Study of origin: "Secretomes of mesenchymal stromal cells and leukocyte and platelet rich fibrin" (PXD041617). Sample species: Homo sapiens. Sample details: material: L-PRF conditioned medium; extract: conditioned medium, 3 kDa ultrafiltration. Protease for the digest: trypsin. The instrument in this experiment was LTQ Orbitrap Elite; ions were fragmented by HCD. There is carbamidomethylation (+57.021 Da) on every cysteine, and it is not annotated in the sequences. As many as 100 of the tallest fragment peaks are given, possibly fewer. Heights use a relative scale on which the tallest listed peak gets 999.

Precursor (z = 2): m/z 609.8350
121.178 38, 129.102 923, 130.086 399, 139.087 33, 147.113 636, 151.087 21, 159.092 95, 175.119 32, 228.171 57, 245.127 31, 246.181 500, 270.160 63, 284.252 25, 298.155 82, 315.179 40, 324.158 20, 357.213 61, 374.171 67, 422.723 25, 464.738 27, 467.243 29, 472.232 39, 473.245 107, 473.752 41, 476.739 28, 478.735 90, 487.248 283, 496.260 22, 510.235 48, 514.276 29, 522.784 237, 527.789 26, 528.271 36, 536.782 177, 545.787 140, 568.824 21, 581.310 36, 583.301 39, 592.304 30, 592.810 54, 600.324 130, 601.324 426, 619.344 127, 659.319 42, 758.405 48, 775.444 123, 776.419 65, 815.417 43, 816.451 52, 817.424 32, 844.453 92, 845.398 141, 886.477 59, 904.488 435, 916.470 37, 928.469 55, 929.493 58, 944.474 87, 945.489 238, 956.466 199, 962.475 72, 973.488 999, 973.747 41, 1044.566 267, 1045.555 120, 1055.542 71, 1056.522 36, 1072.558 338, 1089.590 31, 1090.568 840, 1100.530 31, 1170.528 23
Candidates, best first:
1. KWERPFEVK (99%)
Formula: C58H87N15O14; Calculated monoisotopic mass: 1217.6557 Da; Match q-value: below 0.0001; Neutral mass: 1217.655 Da; Cleavage: one end was not made by the enzyme
Fragment ions: 147.113 (y1), 246.181 (y2), 619.344 (y5), 775.444 (y6), 904.488 (y7), 1090.568 (y8), 545.787 (y8^2), 315.179 (b2), 600.324 (b4), 844.453 (b6), 422.723 (b6^2), 973.488 (b7), 487.248 (b7^2), 1072.558 (b8), 536.782 (b8^2), 129.102 (y1-H2O), 130.086 (y1-NH3), 228.171 (y2-H2O), 357.213 (y3-H2O), 886.477 (y7-H2O), 298.155 (b2-NH3), 583.301 (b4-NH3), 956.466 (b7-NH3), 478.735 (b7-NH3^2), 528.271 (b8-NH3^2), 816.451 (a6), 945.489 (a7), 1044.566 (a8), 601.324 (precursor-NH3^2), 245.127 (internal PF), 374.171 (internal PFE), 472.232 (internal WER), 159.092 (immonium W)